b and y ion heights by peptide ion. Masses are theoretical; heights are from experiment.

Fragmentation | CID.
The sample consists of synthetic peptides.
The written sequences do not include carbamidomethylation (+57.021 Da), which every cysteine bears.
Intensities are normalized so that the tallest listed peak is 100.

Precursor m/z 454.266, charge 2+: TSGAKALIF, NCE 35
166.086=41 y1
189.087=10 b2
223.124=1 b5 2+
246.108=1 b3
279.170=9 y2
296.197=1 y5 2+
315.184=1 b7 2+
317.146=2 b4
331.715=1 y6 2+
360.226=1 y7 2+
371.727=12 b8 2+
392.254=1 y3
445.241=49 b5
463.292=1 y4
516.278=1 b6
591.386=3 y5
629.362=17 b7
662.424=1 y6
719.445=29 y7
742.446=100 b8
806.477=1 y8

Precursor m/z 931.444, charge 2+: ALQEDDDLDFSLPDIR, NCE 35
288.203=24 y2
313.187=1 b3
403.230=2 y3
442.230=1 b4
500.283=100 y4
538.293=1 y9 2+
557.257=2 b5
613.367=31 y5
653.320=1 y11 2+
672.284=3 b6
700.399=42 y6
775.354=1 y13 2+
787.310=5 b7
839.384=13 y14 2+
847.467=28 y7
895.926=1 y15 2+
900.395=17 b8
962.494=28 y8
1015.421=19 b9
1075.578=8 y9
1162.490=26 b10
1190.605=7 y10
1249.522=21 b11
1305.632=9 y11
1362.606=71 b12
1420.659=7 y12
1459.659=1 b13
1549.702=10 y13
1574.686=6 b14
1677.760=1 y14
1687.770=7 b15

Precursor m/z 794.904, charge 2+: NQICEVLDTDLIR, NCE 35
243.109=14 b2
288.203=6 y2
356.193=26 b3
401.287=9 y3
423.240=1 y7 2+
516.224=28 b4
516.314=28 y4
537.295=2 y9 2+
617.311=34 y10 2+
617.362=34 y5
645.266=12 b5
673.853=7 y11 2+
732.389=83 y6
737.882=6 y12 2+
744.334=34 b6
845.473=100 y7
857.419=27 b7
944.541=39 y8
972.445=14 b8
1073.493=48 b9
1073.584=48 y9
1188.520=6 b10
1233.614=97 y10
1301.604=7 b11
1346.698=59 y11
1414.688=15 b12
1474.757=1 y12

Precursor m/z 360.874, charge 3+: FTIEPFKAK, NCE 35
147.113=1 y1
173.626=1 y3 2+
218.150=1 y2
247.160=1 y4 2+
249.123=36 b2
295.687=22 y5 2+
346.245=3 y3
360.208=1 y6 2+
362.207=1 b3
416.750=88 y7 2+
432.237=1 b7 2+
467.274=100 y8 2+
467.755=100 b8 2+
491.250=2 b4
493.313=8 y4
588.303=1 b5
590.366=48 y5
719.409=7 y6
735.371=1 b6
832.493=1 y7
863.466=1 b7

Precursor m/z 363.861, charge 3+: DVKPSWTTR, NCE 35
138.587=1 y2 2+
172.102=1 b3 2+
175.119=5 y1
189.111=7 y3 2+
215.103=21 b2
220.629=1 b4 2+
264.145=3 b5 2+
276.167=12 y2
282.150=4 y4 2+
325.666=13 y5 2+
343.198=21 b3
357.184=3 b6 2+
374.193=2 y6 2+
377.214=33 y3
407.708=9 b7 2+
438.240=100 y7 2+
440.250=1 b4
458.232=5 b8 2+
487.775=1 y8 2+
527.282=5 b5
563.294=1 y4
650.326=1 y5
713.362=4 b6
747.378=1 y6
814.409=1 b7
915.457=1 b8

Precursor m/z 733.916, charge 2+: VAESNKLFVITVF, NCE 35
265.155=11 y2
300.155=2 b3
315.166=1 b6 2+
366.202=23 y3
387.187=1 b4
445.243=1 b8 2+
479.286=18 y4
494.777=4 b9 2+
501.230=6 b5
551.319=21 b10 2+
578.355=12 y5
584.342=8 y10 2+
601.843=91 b11 2+
629.325=23 b6
648.864=2 y11 2+
651.377=57 b12 2+
684.382=2 y12 2+
725.423=6 y6
742.409=7 b7
838.507=3 y7
889.478=32 b8
966.602=2 y8
988.546=50 b9
1080.645=1 y9
1101.630=100 b10
1167.677=2 y10
1202.678=20 b11
1296.720=1 y11
1301.746=1 b12
1367.757=1 y12

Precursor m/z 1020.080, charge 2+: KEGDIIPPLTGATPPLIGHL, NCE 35
315.166=1 b3
326.182=2 y3
430.193=5 b4
439.266=2 y4
488.285=1 y10 2+
543.277=6 b5
552.350=1 y5
561.314=1 b11 2+
595.351=1 y12 2+
647.356=1 b13 2+
649.403=2 y6
656.361=52 b6
692.403=6 y14 2+
744.409=1 b15 2+
746.456=29 y7
753.414=2 b7
800.951=1 b16 2+
805.487=1 y16 2+
847.504=5 y8
850.467=2 b8
857.493=1 b17 2+
863.001=1 y17 2+
886.004=1 b18 2+
891.512=1 y18 2+
918.541=1 y9
954.533=19 b19 2+
963.551=11 b9
975.562=7 y10
1064.599=6 b10
1076.610=7 y11
1121.620=1 b11
1189.694=2 y12
1192.657=4 b12
1286.747=6 y13
1293.705=18 b13
1383.799=100 y14
1390.758=1 b14
1487.810=1 b15
1496.884=5 y15
1600.895=3 b16
1609.968=2 y16
1713.979=6 b17
1724.995=1 y17
1771.000=2 b18
1782.016=1 y18
1911.059=1 y19

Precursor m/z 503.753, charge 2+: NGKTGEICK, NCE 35
147.113=2 y1
172.072=1 b2
201.111=1 b4 2+
229.622=1 b5 2+
275.139=1 y4 2+
294.143=1 b6 2+
300.167=6 b3
307.143=16 y2
350.685=1 b7 2+
354.173=1 y6 2+
401.214=12 b4
418.221=27 y7 2+
420.228=19 y3
430.700=2 b8 2+
446.731=29 y8 2+
458.236=9 b5
549.270=3 y4
587.278=11 b6
606.292=37 y5
700.362=11 b7
707.339=100 y6
835.434=4 y7
860.393=11 b8
892.456=2 y8

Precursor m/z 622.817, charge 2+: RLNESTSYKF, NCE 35
270.192=1 b2
294.181=10 y2
300.659=1 b5 2+
323.166=1 y5 2+
351.182=1 b6 2+
384.235=1 b3
394.698=1 b7 2+
457.245=3 y3
476.230=1 b8 2+
488.225=1 y8 2+
513.278=9 b4
540.278=3 b9 2+
544.277=2 y4
600.310=6 b5
645.324=1 y5
701.358=9 b6
732.356=4 y6
788.390=27 b7
861.399=1 y7
951.453=100 b8
975.442=1 y8
1079.548=8 b9
1088.526=1 y9

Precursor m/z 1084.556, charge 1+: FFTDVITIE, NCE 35
362.192=1 y3
396.192=2 b3
475.276=5 y4
511.219=8 b4
574.345=4 y5
610.287=14 b5
689.372=9 y6
723.371=59 b6
790.419=6 y7
824.419=42 b7
937.488=100 y8
937.503=100 b8

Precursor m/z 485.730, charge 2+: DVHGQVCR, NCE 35
175.119=4 y1
215.103=3 b2
269.124=1 b5 2+
281.642=1 y4 2+
310.153=1 y5 2+
335.150=6 y2
352.162=18 b3
378.682=100 y6 2+
398.674=3 b7 2+
409.183=3 b4
428.216=30 y7 2+
434.218=12 y3
562.277=10 y4
619.298=46 y5
636.310=5 b6
756.357=3 y6
796.341=6 b7

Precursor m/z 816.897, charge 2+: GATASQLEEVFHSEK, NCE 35
230.114=1 b3
276.155=3 y2
301.151=3 b4
363.187=35 y3
388.183=6 b5
438.217=1 y7 2+
500.246=42 y4
516.241=5 b6
559.280=2 y9 2+
623.309=4 y10 2+
629.325=19 b7
647.315=78 y5
666.825=37 y11 2+
679.323=1 b13 2+
702.344=39 y12 2+
746.383=42 y6
752.868=34 y13 2+
758.368=9 b8
788.386=5 y14 2+
875.426=56 y7
887.411=11 b9
986.479=32 b10
1004.468=100 y8
1117.552=79 y9
1133.547=13 b11
1245.611=22 y10
1270.606=41 b12
1332.643=35 y11
1357.638=9 b13
1403.680=6 y12
1486.681=13 b14
1504.728=4 y13

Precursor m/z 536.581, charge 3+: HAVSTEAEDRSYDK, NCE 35
198.106=1 b4 2+
209.103=22 b2
248.629=1 b5 2+
256.621=1 y4 2+
262.140=2 y2
308.172=4 b3
313.151=1 b6 2+
334.672=14 y5 2+
392.185=24 y6 2+
395.204=1 b4
413.190=1 b8 2+
425.203=1 y3
456.707=3 y7 2+
492.225=28 y8 2+
496.251=2 b5
512.235=2 y4
548.755=1 b10 2+
556.746=1 y9 2+
592.271=3 b11 2+
607.270=7 y10 2+
625.294=13 b6
650.786=28 y11 2+
668.336=3 y5
673.802=7 b12 2+
696.331=2 b7
700.320=100 y12 2+
731.316=70 b13 2+
735.839=70 y13 2+
783.363=3 y6
825.374=7 b8
912.406=3 y7
940.401=6 b9
983.443=2 y8
1096.502=1 b10
1112.485=1 y9
1183.534=1 b11
1213.533=1 y10
1300.565=1 y11